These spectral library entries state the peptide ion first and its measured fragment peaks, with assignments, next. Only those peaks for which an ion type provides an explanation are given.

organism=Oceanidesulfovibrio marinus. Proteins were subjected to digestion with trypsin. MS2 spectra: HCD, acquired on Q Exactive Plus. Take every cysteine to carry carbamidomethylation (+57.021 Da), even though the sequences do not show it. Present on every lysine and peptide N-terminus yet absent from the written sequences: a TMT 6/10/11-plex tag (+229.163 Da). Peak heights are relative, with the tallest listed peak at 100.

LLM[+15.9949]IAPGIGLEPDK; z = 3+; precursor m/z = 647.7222
102.055; 5 "imm E"
230.170; 25 "whole tag"
268.166; 9 "int. PGI"
294.681; 37 "y3²⁺"
325.187; 23 "int. PGIG"
343.254; 5 "b1"
376.275; 70 "y1"
438.270; 4 "int. PGIGL"
456.337; 8 "b2"
491.302; 17 "y2"
567.314; 10 "int. PGIGLE"
577.833; 9 "y9²⁺"
588.355; 100 "y3"
603.373; 19 "b3"
652.459; 5 "b4-CH4SO"
699.393; 4 "y4-H2O"
716.458; 21 "b4"
717.395; 15 "y4"
723.497; 14 "b5-CH4SO"
787.494; 54 "b5"
887.503; 10 "y6"
941.569; 10 "b7"
1111.674; 10 "b9"
1154.661; 6 "y9"
Chance of being right: 99%

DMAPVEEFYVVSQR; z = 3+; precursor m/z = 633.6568
102.055; 36 "imm E"
120.081; 100 "imm F"
136.076; 48 "imm Y"
158.092; 3 "y1-NH3"
169.133; 5 "int. PV-CO"
175.119; 20 "y1"
197.128; 5 "int. PV"
216.098; 4 "int. SQ"
230.170; 5 "whole tag"
231.097; 3 "int. EE-CO"
235.144; 9 "int. YV-CO"
241.081; 10 "int. EE-H2O"
249.123; 4 "int. EF-CO"
259.092; 23 "int. EE"
263.138; 5 "int. YV"
277.118; 2 "int. EF"
283.144; 9 "int. FY-CO"
286.150; 5 "y2-NH3"
303.177; 9 "y2"
311.138; 5 "int. FY"
326.170; 16 "int. PVE"
345.196; 5 "b1"
372.201; 8 "y3-H2O"
373.182; 7 "y3-NH3"
390.209; 38 "y3"
410.207; 2 "int. FYV"
455.213; 6 "int. PVEE"
472.249; 4 "y4-NH3"
476.237; 11 "b2"
489.277; 59 "y4"
519.279; 5 "a3"
547.274; 97 "b3"
588.346; 58 "y5"
644.327; 6 "b4"
715.400; 6 "a5"
743.395; 40 "b5"
751.409; 57 "y6"
844.442; 2 "a6"
872.438; 27 "b6"
898.478; 20 "y7"
973.479; 3 "a7"
1001.480; 44 "b7"
1027.520; 12 "y8"
1138.549; 2 "y9-H2O"
1139.549; 2 "y9-H2O+i"
1148.547; 11 "b8"
1156.563; 6 "y9"
Chance of being right: 99%

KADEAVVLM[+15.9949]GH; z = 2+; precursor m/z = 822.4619
110.071; 20 "imm H"
156.077; 69 "y1"
195.088; 7 "y2-H2O"
213.098; 58 "y2"
230.170; 33 "whole tag"
296.135; 21 "y3-CH4SO"
360.133; 20 "y3"
409.218; 13 "y4-CH4SO"
473.217; 20 "y4"
508.288; 6 "y5-CH4SO"
536.823; 26 "b6²⁺"
572.286; 8 "y5"
586.358; 41 "b7²⁺"
587.427; 6 "b1"
642.900; 38 "b8²⁺"
716.418; 8 "b9²⁺"
744.927; 8 "b10²⁺"
773.491; 15 "b3"
790.465; 100 "prec-CH4SO²⁺"
813.459; 15 "prec-H2O²⁺"
973.574; 9 "b5"
1072.642; 23 "b6"
1171.710; 24 "b7"
1284.792; 18 "b8"
1367.828; 5 "b9-CH4SO"
1424.842; 6 "b10-CH4SO"
1431.829; 5 "b9"
Chance of being right: 99%

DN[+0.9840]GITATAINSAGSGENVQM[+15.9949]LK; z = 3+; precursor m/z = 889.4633
187.071; 6 "int. GE"
202.082; 15 "int. NS"
228.134; 11 "int. IN"
230.170; 12 "whole tag"
345.196; 6 "b1"
376.275; 100 "y1"
382.729; 9 "y4²⁺"
460.223; 31 "b2"
489.359; 53 "y2"
572.397; 16 "y3-CH4SO"
630.329; 25 "b4"
636.395; 40 "y3"
700.455; 25 "y4-CH4SO"
731.376; 16 "b5"
747.427; 8 "y4-NH3"
764.453; 54 "y4"
799.522; 7 "y5-CH4SO"
802.413; 26 "b6"
863.522; 15 "y5"
885.451; 14 "b7-H2O"
903.461; 26 "b7"
913.567; 11 "y6-CH4SO"
956.488; 12 "b8-H2O"
974.498; 67 "b8"
977.565; 20 "y6"
1087.582; 46 "b9"
1099.631; 9 "y8-CH4SO"
1106.609; 7 "y7"
1163.629; 12 "y8"
1201.624; 18 "b10"
1243.688; 12 "y10-CH4SO"
1250.660; 8 "y9"
1288.658; 7 "b11"
1307.682; 22 "y10"
1359.699; 8 "b12"
1378.721; 6 "y11"
Chance of being right: 99%